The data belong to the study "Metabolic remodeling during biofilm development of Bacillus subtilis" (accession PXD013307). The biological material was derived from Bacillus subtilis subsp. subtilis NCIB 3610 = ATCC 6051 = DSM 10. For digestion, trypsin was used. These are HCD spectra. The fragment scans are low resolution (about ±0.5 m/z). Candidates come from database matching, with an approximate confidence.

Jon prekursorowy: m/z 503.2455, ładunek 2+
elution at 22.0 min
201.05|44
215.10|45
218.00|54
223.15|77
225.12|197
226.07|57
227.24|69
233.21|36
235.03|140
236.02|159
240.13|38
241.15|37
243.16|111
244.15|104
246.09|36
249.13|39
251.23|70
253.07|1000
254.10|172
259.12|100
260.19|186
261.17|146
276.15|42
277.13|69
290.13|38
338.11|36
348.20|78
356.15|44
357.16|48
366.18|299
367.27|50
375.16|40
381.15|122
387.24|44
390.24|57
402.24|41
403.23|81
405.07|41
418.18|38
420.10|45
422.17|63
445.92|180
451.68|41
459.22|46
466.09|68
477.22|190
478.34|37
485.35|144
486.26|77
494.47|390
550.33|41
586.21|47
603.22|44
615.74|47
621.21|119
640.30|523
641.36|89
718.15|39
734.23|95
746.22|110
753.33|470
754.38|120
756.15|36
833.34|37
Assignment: DHIYGC(+57.02)IK
ID confidence: 0.99
Modified residues: carbamidomethylation on C6
Calculated monoisotopic mass: 1004.4750 Da
Intensity explained: 64%
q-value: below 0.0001
Protein match: Polyketide synthase PksM (pksM, P40872)
Marked peaks:
201.05|44 "?"
215.10|45 "?"
218.00|54 "?"
223.15|77 "?"
225.12|197 "a2"
226.07|57 "?"
227.24|69 "?"
233.21|36 "?"
235.03|140 "b2-18"
236.02|159 "b2-17"
240.13|38 "?"
241.15|37 "?"
243.16|111 "y2-17"
244.15|104 "?"
246.09|36 "?"
249.13|39 "?"
251.23|70 "?"
253.07|1000 "b2"
254.10|172 "?"
259.12|100 "?"
260.19|186 "y2"
261.17|146 "?"
276.15|42 "?"
277.13|69 "?"
290.13|38 "?"
338.11|36 "a3"
348.20|78 "b3-18"
356.15|44 "?"
357.16|48 "?"
366.18|299 "b3"
367.27|50 "b3+i"
375.16|40 "?"
381.15|122 "?"
387.24|44 "?"
390.24|57 "?"
402.24|41 "y3-18"
403.23|81 "y3-17"
405.07|41 "?"
418.18|38 "?"
420.10|45 "?"
422.17|63 "?"
445.92|180 "y7(2+)"
451.68|41 "?"
459.22|46 "y4-18"
466.09|68 "?"
477.22|190 "y4"
478.34|37 "y4+i"
485.35|144 "?"
486.26|77 "?"
494.47|390 "parent-18(2+)"
550.33|41 "?"
586.21|47 "b5"
603.22|44 "?"
615.74|47 "?"
621.21|119 "?"
640.30|523 "y5"
641.36|89 "y5+i"
718.15|39 "?"
734.23|95 "?"
746.22|110 "b6"
753.33|470 "y6"
754.38|120 "y6+i"
756.15|36 "?"
833.34|37 "?"